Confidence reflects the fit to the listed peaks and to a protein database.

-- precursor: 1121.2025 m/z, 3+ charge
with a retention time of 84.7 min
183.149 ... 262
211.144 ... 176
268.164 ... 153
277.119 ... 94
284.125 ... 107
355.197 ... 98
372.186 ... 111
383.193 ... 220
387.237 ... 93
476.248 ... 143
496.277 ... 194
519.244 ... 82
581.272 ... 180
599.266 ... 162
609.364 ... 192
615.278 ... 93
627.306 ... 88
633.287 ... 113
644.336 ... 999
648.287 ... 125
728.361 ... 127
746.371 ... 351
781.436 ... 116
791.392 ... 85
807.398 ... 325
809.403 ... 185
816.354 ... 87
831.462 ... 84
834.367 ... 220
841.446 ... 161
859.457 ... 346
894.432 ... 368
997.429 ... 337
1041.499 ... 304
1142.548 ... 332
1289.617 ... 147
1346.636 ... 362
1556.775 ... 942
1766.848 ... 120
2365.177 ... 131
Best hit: none found
Observed mass: 3360.586 Da

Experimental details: Proteolysis was carried out with trypsin.